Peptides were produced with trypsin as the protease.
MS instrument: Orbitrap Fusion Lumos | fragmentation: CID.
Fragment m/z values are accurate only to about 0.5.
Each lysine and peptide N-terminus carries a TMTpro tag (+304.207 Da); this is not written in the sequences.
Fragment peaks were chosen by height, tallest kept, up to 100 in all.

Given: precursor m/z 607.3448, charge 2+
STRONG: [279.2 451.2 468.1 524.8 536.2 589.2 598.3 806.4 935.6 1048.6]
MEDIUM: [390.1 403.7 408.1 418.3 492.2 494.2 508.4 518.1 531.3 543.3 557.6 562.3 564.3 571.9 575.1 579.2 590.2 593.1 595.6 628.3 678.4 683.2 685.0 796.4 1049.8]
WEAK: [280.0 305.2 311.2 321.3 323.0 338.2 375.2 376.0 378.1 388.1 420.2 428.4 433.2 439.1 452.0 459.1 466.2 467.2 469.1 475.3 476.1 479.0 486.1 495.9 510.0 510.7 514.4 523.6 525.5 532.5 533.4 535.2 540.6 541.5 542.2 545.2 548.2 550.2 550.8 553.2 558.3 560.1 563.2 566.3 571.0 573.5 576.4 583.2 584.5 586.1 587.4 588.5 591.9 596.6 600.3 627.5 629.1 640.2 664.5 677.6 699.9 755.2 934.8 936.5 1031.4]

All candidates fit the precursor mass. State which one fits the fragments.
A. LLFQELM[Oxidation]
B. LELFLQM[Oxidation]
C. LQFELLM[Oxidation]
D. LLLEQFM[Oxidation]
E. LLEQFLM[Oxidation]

Option A: LLFQELM[Oxidation]. b and y ions matched in the spectrum: 11 for A, 3 for B, 5 for C, 5 for D and 7 for E.

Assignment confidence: 99%
Labelled peaks: 1048.6 b6, 935.6 b5, 598.3 prec-H2O²⁺, 536.2 y4, 806.4 b4, 279.2 y2, 678.4 b3, 531.3 b2, 408.1 y3, 390.1 y3-H2O or a1, 683.2 y5, 418.3 b1, 518.1 y4-H2O, 796.4 y6, 1049.8 b6+i, 936.5 b5+i